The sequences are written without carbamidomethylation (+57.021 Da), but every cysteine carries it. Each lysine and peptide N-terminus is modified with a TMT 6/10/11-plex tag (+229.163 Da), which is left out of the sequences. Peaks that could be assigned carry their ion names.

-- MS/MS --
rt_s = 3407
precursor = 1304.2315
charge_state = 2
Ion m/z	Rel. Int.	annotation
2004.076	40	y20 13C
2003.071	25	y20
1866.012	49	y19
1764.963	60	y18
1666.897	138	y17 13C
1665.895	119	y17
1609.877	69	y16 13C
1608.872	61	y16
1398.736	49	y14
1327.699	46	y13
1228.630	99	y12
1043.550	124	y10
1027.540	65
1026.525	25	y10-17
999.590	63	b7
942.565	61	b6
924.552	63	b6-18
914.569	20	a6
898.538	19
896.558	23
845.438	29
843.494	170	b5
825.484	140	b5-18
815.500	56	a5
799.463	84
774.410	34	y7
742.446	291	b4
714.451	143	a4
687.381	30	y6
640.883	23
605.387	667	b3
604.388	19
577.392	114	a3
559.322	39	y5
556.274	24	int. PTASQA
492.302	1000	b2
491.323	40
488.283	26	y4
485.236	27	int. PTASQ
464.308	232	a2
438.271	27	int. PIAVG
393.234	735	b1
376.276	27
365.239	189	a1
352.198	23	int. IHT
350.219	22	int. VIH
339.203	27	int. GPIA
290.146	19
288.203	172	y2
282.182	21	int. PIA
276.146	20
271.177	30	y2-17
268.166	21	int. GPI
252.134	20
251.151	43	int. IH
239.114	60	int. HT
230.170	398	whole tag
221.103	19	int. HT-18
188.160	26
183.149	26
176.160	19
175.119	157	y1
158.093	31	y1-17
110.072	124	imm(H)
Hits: {"YVIHTVGPIAVGQPTASQAAELR": 0.99}
Matched intensity: 93% | Bonds covered: 17 of 22 | Protein match: ADP-ribose glycohydrolase MACROD1 (Macrod1, Q922B1) | Protein positions: 220-242 | Organism: Mus musculus | Observed mass: 2606.448 Da

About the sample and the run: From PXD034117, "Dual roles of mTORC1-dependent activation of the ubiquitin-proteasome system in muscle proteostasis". The sample was obtained from Mus musculus. Sample details: material: skeletal muscle. The proteins were cleaved with trypsin. MS/MS acquired on Q Exactive HF.